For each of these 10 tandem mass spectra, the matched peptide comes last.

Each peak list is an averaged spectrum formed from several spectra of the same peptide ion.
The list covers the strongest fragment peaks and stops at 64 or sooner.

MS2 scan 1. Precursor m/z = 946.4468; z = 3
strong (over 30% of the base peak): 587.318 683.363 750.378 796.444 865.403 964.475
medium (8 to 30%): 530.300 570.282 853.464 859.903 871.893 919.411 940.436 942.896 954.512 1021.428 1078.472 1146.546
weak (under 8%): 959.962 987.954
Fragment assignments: 530.300 (y4+); 587.318 (y5+); 750.378 (y6+); 865.403 (y7+); 964.475 (y8+); 1021.428 (y18++); 570.282 (b6+); 683.363 (b7+); 796.444 (b8+); 853.464 (b9+); 954.512 (b10+); 940.436 (prec-H2O+++)
Best candidate: LQGAAELLGTLDQSDDDMVDYGNQLR
Match confidence: 90%
Alternative assignments: nothing close

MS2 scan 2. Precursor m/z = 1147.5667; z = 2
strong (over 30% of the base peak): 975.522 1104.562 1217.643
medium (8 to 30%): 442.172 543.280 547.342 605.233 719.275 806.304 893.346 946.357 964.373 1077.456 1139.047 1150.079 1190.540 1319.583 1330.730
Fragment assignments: 547.342 (y5+); 975.522 (y9+); 1104.562 (y10+); 1217.643 (y11+); 1330.730 (y12+); 442.172 (b3+); 605.233 (b4+); 719.275 (b5+); 806.304 (b6+); 893.346 (b7+); 964.373 (b8+); 1077.456 (b9+); 1190.540 (b10+); 1319.583 (b11+); 946.357 (b8-H2O+); 1139.047 (prec-NH3++)
Best candidate: MFYYNSSALLEPTTESSLLK
Match confidence: 99%
Alternative assignments: nothing close

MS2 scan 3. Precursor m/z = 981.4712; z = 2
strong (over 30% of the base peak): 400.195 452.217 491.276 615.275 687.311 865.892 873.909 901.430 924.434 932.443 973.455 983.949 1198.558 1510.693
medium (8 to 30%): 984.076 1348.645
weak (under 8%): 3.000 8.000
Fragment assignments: 491.276 (y5+); 901.430 (y9+); 1510.693 (y14+); 873.909 (y16++); 924.434 (y17++); 452.217 (b4+); 615.275 (b5+); 932.443 (b8+); 1198.558 (b10+); 400.195 (int. HVY)
Best candidate: NTHVYAFVEHGTDLGSSK
Match confidence: 90%
Alternative assignments: nothing close

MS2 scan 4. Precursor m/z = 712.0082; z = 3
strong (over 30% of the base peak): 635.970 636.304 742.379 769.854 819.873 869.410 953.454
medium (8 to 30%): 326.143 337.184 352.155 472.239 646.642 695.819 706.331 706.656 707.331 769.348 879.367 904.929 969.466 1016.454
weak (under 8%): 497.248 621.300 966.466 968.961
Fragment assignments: 742.379 (y6+); 966.466 (y8+); 695.819 (y11++); 769.348 (y12++); 819.873 (y13++); 869.410 (y14++); 904.929 (y15++); 953.454 (y16++); 635.970 (y16+++); 326.143 (b3+); 706.331 (prec-NH3+++); 636.304 (y16+++ iso1); 706.656 (prec-NH3+++ iso1); 769.854 (y12++ iso1)
Best candidate: NNPAVTFNYFSHPQDLNR
Match confidence: 90%
Alternative assignments: nothing close

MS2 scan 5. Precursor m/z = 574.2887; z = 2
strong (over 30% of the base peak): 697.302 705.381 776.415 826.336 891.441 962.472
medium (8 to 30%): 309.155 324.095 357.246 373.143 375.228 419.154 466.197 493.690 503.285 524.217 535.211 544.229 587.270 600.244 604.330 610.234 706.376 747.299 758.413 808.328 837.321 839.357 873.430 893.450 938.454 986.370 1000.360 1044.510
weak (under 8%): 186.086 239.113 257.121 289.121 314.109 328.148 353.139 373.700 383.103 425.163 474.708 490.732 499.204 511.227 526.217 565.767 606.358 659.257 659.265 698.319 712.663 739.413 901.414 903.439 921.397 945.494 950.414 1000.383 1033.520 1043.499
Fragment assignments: 375.228 (y3+); 503.285 (y4+); 604.330 (y5+); 705.381 (y6+); 776.415 (y7+); 891.441 (y8+); 962.472 (y9+); 1033.520 (y10+); 186.086 (b2+); 257.121 (b3+); 544.229 (b6+); 758.413 (y7-H2O+); 873.430 (y8-H2O+); 239.113 (b3-H2O+); 425.163 (b5-H2O+); 526.217 (b6-H2O+); 565.767 (prec-NH3++); 706.376 (y6+ iso1)
Best candidate: NAADATTQLSR
Match confidence: 99%
Alternative assignments: nothing close

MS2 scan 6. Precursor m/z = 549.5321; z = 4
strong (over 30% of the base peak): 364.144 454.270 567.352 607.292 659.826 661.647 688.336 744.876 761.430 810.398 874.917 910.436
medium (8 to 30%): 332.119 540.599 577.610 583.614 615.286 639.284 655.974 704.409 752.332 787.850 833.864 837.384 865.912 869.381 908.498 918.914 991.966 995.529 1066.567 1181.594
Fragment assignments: 454.270 (y4+); 567.352 (y5+); 704.409 (y6+); 761.430 (y7+); 908.498 (y8+); 995.529 (y9+); 1066.567 (y10+); 1181.594 (y11+); 659.826 (y12++); 688.336 (y13++); 744.876 (y14++); 810.398 (y15++); 540.599 (y15+++); 874.917 (y16++); 583.614 (y16+++); 910.436 (y17++); 607.292 (y17+++); 991.966 (y18++); 661.647 (y18+++); 865.912 (y16-H2O++); 332.119 (int. AEM); 364.144 (int. YAE)
Best candidate: LVYAEMLGHDASFGHIHAVK
Match confidence: 99%
Alternative assignments: nothing close

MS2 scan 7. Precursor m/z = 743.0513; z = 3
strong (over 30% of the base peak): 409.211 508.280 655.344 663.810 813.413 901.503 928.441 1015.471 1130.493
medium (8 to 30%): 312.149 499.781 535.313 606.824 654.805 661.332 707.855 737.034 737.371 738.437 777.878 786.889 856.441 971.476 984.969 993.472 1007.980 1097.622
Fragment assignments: 409.211 (y3+); 508.280 (y4+); 655.344 (y5+); 813.413 (y7+); 928.441 (y8+); 1015.471 (y9+); 1130.493 (y10+); 663.810 (y12++); 993.472 (y18++); 738.437 (b7+); 901.503 (b8+); 499.781 (b9++); 1097.622 (b10+); 606.824 (b11++); 707.855 (b13++); 786.889 (b15++); 654.805 (y12-H2O++); 777.878 (b15-H2O++); 737.034 (prec-H2O+++); 737.371 (prec-NH3+++); 312.149 (int. PVD)
Best candidate: LKPLQTGYPVDSDASFVFSR
Match confidence: 99%
Alternative assignments: nothing close

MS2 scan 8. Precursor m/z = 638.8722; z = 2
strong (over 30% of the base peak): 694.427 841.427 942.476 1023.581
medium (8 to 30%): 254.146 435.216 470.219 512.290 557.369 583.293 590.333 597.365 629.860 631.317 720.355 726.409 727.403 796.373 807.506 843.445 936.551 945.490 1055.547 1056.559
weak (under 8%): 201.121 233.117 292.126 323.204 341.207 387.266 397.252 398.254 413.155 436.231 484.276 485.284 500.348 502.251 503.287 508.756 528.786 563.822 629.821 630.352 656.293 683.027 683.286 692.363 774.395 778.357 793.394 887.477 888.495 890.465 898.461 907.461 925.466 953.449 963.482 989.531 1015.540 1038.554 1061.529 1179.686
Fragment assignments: 387.266 (y3+); 500.348 (y4+); 557.369 (y5+); 694.427 (y6+); 807.506 (y7+); 936.551 (y8+); 1023.581 (y9+); 512.290 (y9++); 1179.686 (y11+); 590.333 (y11++); 254.146 (b3+); 470.219 (b5+); 583.293 (b6+); 720.355 (b7+); 890.465 (b9+); 989.531 (b10+); 503.287 (y9-H2O++); 692.363 (a7+); 629.860 (prec-H2O++); 630.352 (prec-NH3++)
Best candidate: PGVSELHGLVLR
Match confidence: 99%
Alternative assignments: nothing close

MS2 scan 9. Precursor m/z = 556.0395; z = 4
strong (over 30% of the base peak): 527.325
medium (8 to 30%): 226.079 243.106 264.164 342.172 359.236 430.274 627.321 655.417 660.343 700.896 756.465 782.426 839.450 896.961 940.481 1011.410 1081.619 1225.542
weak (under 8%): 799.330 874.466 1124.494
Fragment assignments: 359.236 (y3+); 430.274 (y4+); 527.325 (y5+); 264.164 (y5++); 655.417 (y6+); 756.465 (y7+); 1081.619 (y10+); 700.896 (y12++); 782.426 (y13++); 839.450 (y14++); 896.961 (y15++); 940.481 (y16++); 627.321 (y16+++); 660.343 (y17+++); 243.106 (b2+); 342.172 (b3+); 226.079 (b2-NH3+)
Best candidate: NQVSDNYYRPDLTKPALAR
Match confidence: 99%
Alternative assignments: nothing close

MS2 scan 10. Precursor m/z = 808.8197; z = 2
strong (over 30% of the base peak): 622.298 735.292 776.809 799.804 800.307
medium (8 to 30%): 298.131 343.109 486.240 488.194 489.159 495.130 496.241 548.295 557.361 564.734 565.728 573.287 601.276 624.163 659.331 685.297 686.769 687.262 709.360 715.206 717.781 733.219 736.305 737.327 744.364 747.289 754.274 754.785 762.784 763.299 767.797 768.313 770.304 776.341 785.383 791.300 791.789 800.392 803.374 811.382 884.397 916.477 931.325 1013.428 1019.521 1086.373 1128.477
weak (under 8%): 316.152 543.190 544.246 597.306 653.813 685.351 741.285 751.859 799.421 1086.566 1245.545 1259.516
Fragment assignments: 622.298 (y4+); 737.327 (y5+); 884.397 (y6+); 1013.428 (y7+); 1128.477 (y8+); 564.734 (y8++); 686.769 (y10++); 735.292 (y11++); 489.159 (b4+); 733.219 (b6+); 715.206 (b6-H2O+); 931.325 (b8-CH4SO+); 776.809 (prec-CH4SO++); 799.804 (prec-H2O++); 800.307 (prec-NH3++); 687.262 (y10++ iso1)
Best candidate: M[Oxidation]PDEDEFDHFYR
Match confidence: 99%
Alternative assignments: nothing close

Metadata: The sample comes from Zea mays. Method used for fragmentation: CID.